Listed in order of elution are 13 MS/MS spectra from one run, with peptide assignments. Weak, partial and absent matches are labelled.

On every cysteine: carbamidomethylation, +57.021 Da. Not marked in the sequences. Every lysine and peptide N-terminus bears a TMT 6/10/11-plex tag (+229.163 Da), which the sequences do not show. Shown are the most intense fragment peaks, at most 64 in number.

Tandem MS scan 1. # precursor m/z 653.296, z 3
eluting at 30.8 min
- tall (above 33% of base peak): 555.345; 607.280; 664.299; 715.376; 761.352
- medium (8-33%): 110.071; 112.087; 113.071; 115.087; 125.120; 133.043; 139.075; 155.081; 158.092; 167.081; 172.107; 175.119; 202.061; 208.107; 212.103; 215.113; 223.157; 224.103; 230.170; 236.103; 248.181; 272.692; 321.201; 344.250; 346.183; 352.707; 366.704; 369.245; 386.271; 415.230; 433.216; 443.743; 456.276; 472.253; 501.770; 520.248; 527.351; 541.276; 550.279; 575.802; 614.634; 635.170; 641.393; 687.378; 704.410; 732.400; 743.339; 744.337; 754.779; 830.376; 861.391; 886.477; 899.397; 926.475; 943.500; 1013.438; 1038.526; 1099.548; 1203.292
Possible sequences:
* RSVCPGGSS(+79.97)PGSSSGGGR: highly likely
* RSVCPGGS(+79.97)SPGSSSGGGR: less likely
The doubt is over which residue is modified.
What each peak is, taking the likeliest candidate:
- y1, 175.12
- y4, 346.18
- y5, 433.22
- y6, 520.25
- y7, 607.28
- y8, 664.30
- y9, 761.35
- b1, 386.27
- b4, 732.40
- b4^2, 366.70
- b5^2, 415.23
- b6, 886.48
- b6^2, 443.74
- b7, 943.50
- b7^2, 472.25
- y1-NH3, 158.09
- y2-NH3, 215.11
- y5-H2O^2, 208.11
- y9-H2O, 743.34
- y10-H3PO4, 830.38
- b2-NH3, 456.28
- b3-NH3, 555.35
- b4-NH3, 715.38
- b7-NH3, 926.48
- b9-H3PO4, 1099.55
- b9-H3PO4^2, 550.28
- a4, 704.41
- PG internal, 155.08
- PGG internal, 212.10
- immonium R-NH3, 112.09
- immonium C(cam), 133.04
- intact tag, 230.17

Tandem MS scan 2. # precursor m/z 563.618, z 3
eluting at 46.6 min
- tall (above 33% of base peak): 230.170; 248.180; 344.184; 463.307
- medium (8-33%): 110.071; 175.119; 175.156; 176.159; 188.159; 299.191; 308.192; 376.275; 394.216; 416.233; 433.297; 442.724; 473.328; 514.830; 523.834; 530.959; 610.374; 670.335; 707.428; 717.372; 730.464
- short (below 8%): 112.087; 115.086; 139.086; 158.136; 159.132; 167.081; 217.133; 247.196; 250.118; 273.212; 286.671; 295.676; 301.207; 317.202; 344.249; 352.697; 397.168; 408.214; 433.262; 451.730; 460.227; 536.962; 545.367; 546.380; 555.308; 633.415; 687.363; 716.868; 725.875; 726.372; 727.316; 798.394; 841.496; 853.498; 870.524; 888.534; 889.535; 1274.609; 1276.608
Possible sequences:
* ADRDQS(+79.97)PFSK: almost certain
What each peak is:
- y1, 376.28
- y2, 463.31
- y3, 610.37
- y4, 707.43
- b1, 301.21
- b2, 416.23
- b3^2, 286.67
- b4, 687.36
- b4^2, 344.18
- b5^2, 408.21
- b3-NH3, 555.31
- b4-NH3, 670.34
- b5-NH3, 798.39
- b6-H3PO4^2, 442.72
- a1, 273.21
- precursor-H3PO4^3, 530.96
- immonium R-NH3, 112.09
- intact tag, 230.17

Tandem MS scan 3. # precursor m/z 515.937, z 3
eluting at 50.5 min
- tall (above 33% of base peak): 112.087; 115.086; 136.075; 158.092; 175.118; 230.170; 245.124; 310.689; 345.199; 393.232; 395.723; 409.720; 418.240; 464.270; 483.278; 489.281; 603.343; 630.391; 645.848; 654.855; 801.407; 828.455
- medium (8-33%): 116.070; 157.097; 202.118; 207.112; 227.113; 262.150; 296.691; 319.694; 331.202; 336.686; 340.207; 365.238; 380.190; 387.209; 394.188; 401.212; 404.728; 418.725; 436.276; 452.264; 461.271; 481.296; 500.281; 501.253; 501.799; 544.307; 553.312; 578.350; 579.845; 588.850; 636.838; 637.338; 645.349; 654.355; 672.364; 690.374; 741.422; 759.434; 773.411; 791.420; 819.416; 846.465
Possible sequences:
* YARS(+79.97)EIVGVSR: almost certain
What each peak is:
- y1, 175.12
- y2, 262.15
- y4, 418.24
- y6, 630.39
- y7, 759.43
- b1, 393.23
- b2, 464.27
- b3^2, 310.69
- b4^2, 394.19
- y1-NH3, 158.09
- y2-NH3, 245.12
- y4-NH3, 401.21
- y5-NH3, 500.28
- y7-H2O, 741.42
- y8-H3PO4, 828.46
- b3-NH3, 603.34
- b4-H3PO4^2, 345.20
- b5-H3PO4^2, 409.72
- b8-H3PO4^2, 544.31
- a1, 365.24
- a2, 436.28
- precursor-H3PO4^3, 483.28
- VG internal, 157.10
- immonium R-NH3, 112.09
- immonium Y, 136.08
- intact tag, 230.17

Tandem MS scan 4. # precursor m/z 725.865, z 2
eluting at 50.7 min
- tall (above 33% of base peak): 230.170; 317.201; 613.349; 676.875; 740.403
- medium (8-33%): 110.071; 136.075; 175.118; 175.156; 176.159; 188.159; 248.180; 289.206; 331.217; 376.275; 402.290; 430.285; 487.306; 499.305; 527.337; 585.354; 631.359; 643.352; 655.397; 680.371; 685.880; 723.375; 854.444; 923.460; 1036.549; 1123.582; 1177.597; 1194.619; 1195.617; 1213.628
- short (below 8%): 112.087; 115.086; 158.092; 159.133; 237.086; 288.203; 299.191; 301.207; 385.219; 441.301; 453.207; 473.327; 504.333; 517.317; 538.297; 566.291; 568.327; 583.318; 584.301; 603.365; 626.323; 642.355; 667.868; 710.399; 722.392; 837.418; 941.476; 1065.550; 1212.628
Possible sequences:
* SIS(+79.97)NPPGSNLR: almost certain
What each peak is:
- y1, 175.12
- y2, 288.20
- y6, 643.35
- y7, 740.40
- y8, 854.44
- b1, 317.20
- b2, 430.29
- y1-NH3, 158.09
- y3-NH3, 385.22
- y6-NH3, 626.32
- y7-H2O, 722.39
- y7-NH3, 723.38
- y8-NH3, 837.42
- y9-H3PO4, 923.46
- y10-H3PO4, 1036.55
- b3-H3PO4, 499.31
- b4-H3PO4, 613.35
- b5-H3PO4, 710.40
- b9-H3PO4, 1065.55
- a1, 289.21
- a2, 402.29
- precursor-H3PO4^2, 676.88
- PPGSN internal, 453.21
- PPGSNL internal, 566.29
- immonium R-NH3, 112.09
- intact tag, 230.17

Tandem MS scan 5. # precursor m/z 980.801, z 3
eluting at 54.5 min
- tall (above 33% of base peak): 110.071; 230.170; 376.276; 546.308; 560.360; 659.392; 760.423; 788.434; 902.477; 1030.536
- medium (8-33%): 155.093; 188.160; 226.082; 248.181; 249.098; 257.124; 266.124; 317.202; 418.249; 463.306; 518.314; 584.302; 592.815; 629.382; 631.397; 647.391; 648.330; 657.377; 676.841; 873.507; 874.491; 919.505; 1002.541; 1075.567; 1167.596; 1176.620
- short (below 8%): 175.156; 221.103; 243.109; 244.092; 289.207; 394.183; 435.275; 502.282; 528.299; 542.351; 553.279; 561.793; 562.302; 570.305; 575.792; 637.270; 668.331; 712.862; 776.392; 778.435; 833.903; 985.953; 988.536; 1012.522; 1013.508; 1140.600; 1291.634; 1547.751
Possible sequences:
* STQIENQHQGAQDTSDLMS(+79.97)PSK: almost certain
What each peak is:
- y1, 376.28
- y2, 463.31
- y3, 560.36
- b1, 317.20
- b2, 418.25
- b3, 546.31
- b4, 659.39
- b5, 788.43
- b6, 902.48
- b7, 1030.54
- b8, 1167.60
- b8^2, 584.30
- b9^2, 648.33
- b10^2, 676.84
- b12^2, 776.39
- b13^2, 833.90
- y3-H2O, 542.35
- y4-H3PO4, 629.38
- y5-H3PO4, 760.42
- y6-H3PO4, 873.51
- y7-H3PO4, 988.54
- y8-H3PO4, 1075.57
- y9-H3PO4, 1176.62
- y10-H3PO4, 1291.63
- y13-H3PO4, 1547.75
- b3-H2O, 528.30
- b7-H2O, 1012.52
- b7-NH3, 1013.51
- b8-NH3^2, 575.79
- b10-NH3^2, 668.33
- a1, 289.21
- a3, 518.31
- a4, 631.40
- a7, 1002.54
- EN-H2O internal, 226.08
- NQ internal, 243.11
- EN internal, 244.09
- QGA internal, 257.12
- QH internal, 266.12
- QHQ internal, 394.18
- immonium H, 110.07
- intact tag, 230.17

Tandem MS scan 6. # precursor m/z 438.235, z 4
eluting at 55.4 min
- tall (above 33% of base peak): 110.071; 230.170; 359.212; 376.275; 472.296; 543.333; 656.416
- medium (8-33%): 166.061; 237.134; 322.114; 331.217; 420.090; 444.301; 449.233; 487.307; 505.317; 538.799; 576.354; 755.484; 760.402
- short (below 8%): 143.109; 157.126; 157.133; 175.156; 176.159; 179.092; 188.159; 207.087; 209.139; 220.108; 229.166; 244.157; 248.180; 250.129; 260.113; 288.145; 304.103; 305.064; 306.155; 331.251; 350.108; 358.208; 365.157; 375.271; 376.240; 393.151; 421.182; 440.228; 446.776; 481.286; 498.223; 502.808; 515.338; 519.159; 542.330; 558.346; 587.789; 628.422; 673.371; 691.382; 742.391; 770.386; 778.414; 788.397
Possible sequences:
* EIAIVHS(+79.97)DAEK: almost certain
What each peak is:
- y1, 376.28
- y2, 505.32
- y3, 576.35
- y4, 691.38
- y6^2, 498.22
- b1, 359.21
- b2, 472.30
- b3, 543.33
- b4, 656.42
- b5, 755.48
- b6^2, 446.78
- b8^2, 587.79
- y2-H2O, 487.31
- y2-H2O^2, 244.16
- y3-H2O, 558.35
- y4-H2O, 673.37
- y5-H3PO4, 760.40
- y5-NH3^2, 421.18
- y6-H3PO4^2, 449.23
- b7-H3PO4^2, 481.29
- b8-H3PO4^2, 538.80
- a1, 331.22
- a2, 444.30
- a3, 515.34
- a4, 628.42
- VH-CO internal, 209.14
- VH internal, 237.13
- HS(+79.97) internal, 305.06
- HS(+79.97)D internal, 420.09
- VHS(+79.97)D internal, 519.16
- immonium H, 110.07
- intact tag, 230.17

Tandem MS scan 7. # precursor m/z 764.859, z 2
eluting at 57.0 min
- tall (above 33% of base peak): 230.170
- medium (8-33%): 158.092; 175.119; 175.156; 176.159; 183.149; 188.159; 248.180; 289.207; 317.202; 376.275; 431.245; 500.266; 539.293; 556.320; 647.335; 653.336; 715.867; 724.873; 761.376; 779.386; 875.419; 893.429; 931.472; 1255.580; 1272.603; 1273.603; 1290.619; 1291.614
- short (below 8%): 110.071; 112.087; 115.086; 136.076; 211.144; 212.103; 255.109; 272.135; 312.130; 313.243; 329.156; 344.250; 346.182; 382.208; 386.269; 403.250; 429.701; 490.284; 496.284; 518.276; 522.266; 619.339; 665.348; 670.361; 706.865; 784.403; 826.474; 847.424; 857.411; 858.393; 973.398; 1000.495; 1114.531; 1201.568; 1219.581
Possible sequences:
* SNS(+79.97)FNNPLGNR: almost certain
What each peak is:
- y1, 175.12
- y3, 346.18
- y5, 556.32
- y6, 670.36
- y7, 784.40
- y8, 931.47
- b1, 317.20
- b2, 431.25
- b6, 973.40
- y1-NH3, 158.09
- y2-NH3, 272.14
- y3-NH3, 329.16
- y5-NH3, 539.29
- y6-NH3, 653.34
- y9-H3PO4, 1000.50
- y10-H3PO4, 1114.53
- b3-H3PO4, 500.27
- b4-H3PO4, 647.34
- b5-H3PO4, 761.38
- b6-H3PO4, 875.42
- a1, 289.21
- a2, 403.25
- precursor-H3PO4^2, 715.87
- NPLG internal, 382.21
- immonium R-NH3, 112.09
- intact tag, 230.17

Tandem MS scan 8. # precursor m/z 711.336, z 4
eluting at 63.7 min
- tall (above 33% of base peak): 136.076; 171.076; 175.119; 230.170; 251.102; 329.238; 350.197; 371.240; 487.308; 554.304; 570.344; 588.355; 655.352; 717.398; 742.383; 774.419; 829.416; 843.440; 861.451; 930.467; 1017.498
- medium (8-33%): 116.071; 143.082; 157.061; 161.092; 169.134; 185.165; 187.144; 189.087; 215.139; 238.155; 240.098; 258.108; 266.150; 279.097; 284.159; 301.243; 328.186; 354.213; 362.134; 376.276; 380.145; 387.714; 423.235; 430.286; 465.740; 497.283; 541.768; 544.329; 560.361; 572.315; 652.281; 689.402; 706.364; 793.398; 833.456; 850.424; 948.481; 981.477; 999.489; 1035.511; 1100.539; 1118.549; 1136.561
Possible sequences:
* VTGTEGSSSTLVDYTSTSSTGGS(+79.97)PVR: almost certain
What each peak is:
- y1, 175.12
- y3, 371.24
- y6, 652.28
- b1, 329.24
- b2, 430.29
- b3, 487.31
- b4, 588.36
- b5, 717.40
- b6, 774.42
- b7, 861.45
- b8, 948.48
- b9, 1035.51
- b10, 1136.56
- y3-NH3, 354.21
- y5-H3PO4, 497.28
- y6-H3PO4, 554.30
- y7-H3PO4, 655.35
- y8-H3PO4, 742.38
- y9-H3PO4, 829.42
- y10-H3PO4^2, 465.74
- b4-H2O, 570.34
- b7-H2O, 843.44
- b8-H2O, 930.47
- b9-H2O, 1017.50
- b10-H2O, 1118.55
- a1, 301.24
- a4, 560.36
- a5, 689.40
- a7, 833.46
- ST-CO internal, 161.09
- ST-H2O internal, 171.08
- TL-CO internal, 187.14
- ST internal, 189.09
- TL internal, 215.14
- DY-CO internal, 251.10
- DY internal, 279.10
- LVD internal, 328.19
- DYT-H2O internal, 362.13
- DYT internal, 380.15
- immonium Y, 136.08
- intact tag, 230.17

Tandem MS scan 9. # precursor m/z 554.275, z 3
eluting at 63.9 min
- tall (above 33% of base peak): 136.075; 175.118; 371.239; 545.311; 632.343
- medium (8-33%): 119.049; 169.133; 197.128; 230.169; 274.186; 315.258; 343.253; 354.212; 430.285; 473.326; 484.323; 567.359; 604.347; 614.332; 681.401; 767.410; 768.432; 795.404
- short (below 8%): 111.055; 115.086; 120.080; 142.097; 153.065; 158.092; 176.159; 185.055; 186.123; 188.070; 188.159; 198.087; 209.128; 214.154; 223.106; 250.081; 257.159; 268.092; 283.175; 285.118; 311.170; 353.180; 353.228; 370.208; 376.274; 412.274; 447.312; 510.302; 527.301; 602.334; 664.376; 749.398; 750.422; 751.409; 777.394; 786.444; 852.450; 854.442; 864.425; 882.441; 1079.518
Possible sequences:
* LSDSYSNT(+79.97)LPVR: almost certain
What each peak is:
- y1, 175.12
- y2, 274.19
- y3, 371.24
- y3^2, 186.12
- y4, 484.32
- b1, 343.25
- b2, 430.29
- b3, 545.31
- b4, 632.34
- b5, 795.40
- b6, 882.44
- y1-NH3, 158.09
- y2-NH3, 257.16
- y3-H2O, 353.23
- y3-NH3, 354.21
- y5-H3PO4, 567.36
- y6-H3PO4, 681.40
- y7-H3PO4, 768.43
- b2-H2O, 412.27
- b3-H2O, 527.30
- b4-H2O, 614.33
- b5-H2O, 777.39
- b6-H2O, 864.43
- b8-H3PO4, 1079.52
- a1, 315.26
- a4, 604.35
- a5, 767.41
- a6, 854.44
- PV-CO internal, 169.13
- PV internal, 197.13
- immonium Y, 136.08
- intact tag, 230.17

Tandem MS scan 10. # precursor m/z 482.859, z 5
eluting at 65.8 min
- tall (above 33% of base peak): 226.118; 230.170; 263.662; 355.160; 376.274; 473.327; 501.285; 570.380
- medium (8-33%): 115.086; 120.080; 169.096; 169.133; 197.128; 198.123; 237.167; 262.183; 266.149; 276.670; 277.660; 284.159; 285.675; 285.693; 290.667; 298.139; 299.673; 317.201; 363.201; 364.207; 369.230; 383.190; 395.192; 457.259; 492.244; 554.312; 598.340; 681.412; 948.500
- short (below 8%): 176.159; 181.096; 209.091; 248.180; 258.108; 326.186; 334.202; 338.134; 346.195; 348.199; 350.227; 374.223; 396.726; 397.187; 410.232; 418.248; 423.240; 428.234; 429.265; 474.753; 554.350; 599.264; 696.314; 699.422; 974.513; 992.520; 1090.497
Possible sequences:
* STT(+79.97)PPPAEPVSLPQEPPK: highly likely
What each peak is:
- y1, 376.27
- y2, 473.33
- y2^2, 237.17
- y3, 570.38
- y3^2, 285.69
- y4, 699.42
- b1, 317.20
- b2, 418.25
- b3, 599.26
- b4, 696.31
- b8, 1090.50
- y4-H2O, 681.41
- y8-NH3^2, 554.31
- b3-H3PO4, 501.29
- b4-H3PO4, 598.34
- b8-H3PO4, 992.52
- PPA internal, 266.15
- PVS internal, 284.16
- PAE internal, 298.14
- PQE internal, 355.16
- PPPA internal, 363.20
- PPAE internal, 395.19
- PPPAE internal, 492.24
- intact tag, 230.17

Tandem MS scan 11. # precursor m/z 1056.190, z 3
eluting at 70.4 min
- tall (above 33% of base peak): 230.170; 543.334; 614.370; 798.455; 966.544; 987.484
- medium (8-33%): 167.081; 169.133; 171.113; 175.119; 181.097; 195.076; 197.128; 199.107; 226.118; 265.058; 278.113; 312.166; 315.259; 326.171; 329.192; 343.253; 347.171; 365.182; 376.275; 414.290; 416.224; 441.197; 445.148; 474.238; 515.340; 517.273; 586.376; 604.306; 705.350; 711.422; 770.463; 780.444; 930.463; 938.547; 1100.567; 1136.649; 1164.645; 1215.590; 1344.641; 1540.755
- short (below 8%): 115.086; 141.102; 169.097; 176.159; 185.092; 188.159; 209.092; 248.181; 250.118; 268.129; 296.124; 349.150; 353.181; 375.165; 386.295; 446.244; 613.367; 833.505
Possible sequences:
* LAEAPSPAPTPS(+79.97)PTPVEDLGPQTSTSPGR: about even
* LAEAPSPAPTPSPT(+79.97)PVEDLGPQTSTSPGR: about even
The doubt is over which residue is modified.
What each peak is, taking the likeliest candidate:
- y1, 175.12
- y3, 329.19
- y4, 416.22
- y5, 517.27
- y6, 604.31
- y7, 705.35
- y7^2, 353.18
- y9, 930.46
- y10, 987.48
- y11, 1100.57
- y12, 1215.59
- y13, 1344.64
- y15, 1540.76
- b1, 343.25
- b2, 414.29
- b3, 543.33
- b4, 614.37
- b5, 711.42
- b6, 798.46
- b8, 966.54
- b10, 1164.65
- y3-NH3, 312.17
- b6-H2O, 780.44
- a1, 315.26
- a2, 386.30
- a3, 515.34
- a4, 586.38
- a6, 770.46
- a8, 938.55
- a10, 1136.65
- AP-CO internal, 141.10
- PS-H2O internal, 167.08
- AP internal, 169.10
- PV-CO internal, 169.13
- LG internal, 171.11
- PT-H2O internal, 181.10
- PS internal, 185.09
- PV internal, 197.13
- PT internal, 199.11
- PQ internal, 226.12
- PS(+79.97) internal, 265.06
- PVE internal, 326.17
- PVED internal, 441.20
- intact tag, 230.17

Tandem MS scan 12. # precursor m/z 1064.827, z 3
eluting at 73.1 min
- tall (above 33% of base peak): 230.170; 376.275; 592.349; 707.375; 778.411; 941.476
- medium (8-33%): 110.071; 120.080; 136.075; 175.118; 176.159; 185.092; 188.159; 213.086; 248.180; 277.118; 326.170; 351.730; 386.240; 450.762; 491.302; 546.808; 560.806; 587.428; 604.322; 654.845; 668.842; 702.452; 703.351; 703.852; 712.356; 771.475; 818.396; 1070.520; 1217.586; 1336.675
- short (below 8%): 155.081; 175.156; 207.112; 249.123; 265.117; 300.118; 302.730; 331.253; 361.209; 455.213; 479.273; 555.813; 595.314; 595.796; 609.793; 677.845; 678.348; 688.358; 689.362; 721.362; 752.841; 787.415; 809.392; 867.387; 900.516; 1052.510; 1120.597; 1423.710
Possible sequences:
* KDS(+79.97)EGYSESPDLEFEYADTDK: almost certain
What each peak is:
- y1, 376.28
- y2, 491.30
- y3, 592.35
- y4, 707.38
- y5, 778.41
- y6, 941.48
- y7, 1070.52
- y8, 1217.59
- b1, 587.43
- b2, 702.45
- b2^2, 351.73
- b6^2, 609.79
- b11^2, 867.39
- y4-H2O, 689.36
- y7-H2O, 1052.51
- y10-H2O^2, 721.36
- b3-H3PO4, 771.48
- b3-H3PO4^2, 386.24
- b4-H3PO4, 900.52
- b4-H3PO4^2, 450.76
- b5-H3PO4^2, 479.27
- b6-H3PO4, 1120.60
- b6-H3PO4^2, 560.81
- b7-H3PO4^2, 604.32
- b8-H3PO4, 1336.68
- b8-H3PO4^2, 668.84
- b9-H3PO4, 1423.71
- b9-H3PO4^2, 712.36
- b11-H3PO4^2, 818.40
- SP internal, 185.09
- PD internal, 213.09
- EF-CO internal, 249.12
- EF internal, 277.12
- SPD internal, 300.12
- PDL internal, 326.17
- PDLE internal, 455.21
- immonium F, 120.08
- immonium Y, 136.08
- intact tag, 230.17

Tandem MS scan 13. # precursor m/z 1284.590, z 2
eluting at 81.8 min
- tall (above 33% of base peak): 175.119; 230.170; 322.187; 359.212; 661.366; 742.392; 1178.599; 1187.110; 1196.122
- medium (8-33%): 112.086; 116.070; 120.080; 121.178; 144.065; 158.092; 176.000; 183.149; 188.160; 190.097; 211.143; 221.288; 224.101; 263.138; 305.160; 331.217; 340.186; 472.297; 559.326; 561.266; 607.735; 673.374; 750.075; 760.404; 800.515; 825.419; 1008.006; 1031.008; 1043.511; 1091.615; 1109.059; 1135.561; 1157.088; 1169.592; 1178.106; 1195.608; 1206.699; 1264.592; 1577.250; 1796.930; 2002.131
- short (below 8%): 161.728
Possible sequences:
* ELSNS(+79.97)PLRENSFGS(+79.97)PLEFR: more likely than not
* ELSNSPLRENS(+79.97)FGS(+79.97)PLEFR: less likely
* ELSNS(+79.97)PLRENS(+79.97)FGSPLEFR: less likely
The doubt is over which residue is modified.
What each peak is, taking the likeliest candidate:
- y1, 175.12
- y2, 322.19
- y5, 661.37
- b1, 359.21
- b2, 472.30
- b3, 559.33
- b4, 673.37
- y1-NH3, 158.09
- y2-NH3, 305.16
- y10-H3PO4, 1135.56
- y11-H3PO4, 1264.59
- b5-H3PO4, 742.39
- a1, 331.22
- PL-CO internal, 183.15
- PL internal, 211.14
- PLE internal, 340.19
- immonium R-NH3, 112.09
- immonium F, 120.08
- intact tag, 230.17

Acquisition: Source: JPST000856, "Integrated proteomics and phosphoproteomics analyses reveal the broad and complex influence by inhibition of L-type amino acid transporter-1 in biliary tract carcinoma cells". The sample comes from Homo sapiens. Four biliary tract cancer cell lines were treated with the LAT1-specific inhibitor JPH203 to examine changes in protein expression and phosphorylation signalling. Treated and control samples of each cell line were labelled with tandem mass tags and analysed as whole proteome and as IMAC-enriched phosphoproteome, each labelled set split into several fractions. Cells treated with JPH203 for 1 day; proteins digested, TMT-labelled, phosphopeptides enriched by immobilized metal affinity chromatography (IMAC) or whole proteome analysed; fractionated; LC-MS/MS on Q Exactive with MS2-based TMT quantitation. Sample conditions: strain: KKU-213; material: biliary tract cancer cells; extract: IMAC phosphopeptide enrichment. The digestion used trypsin. Acquisition instrument: Q Exactive.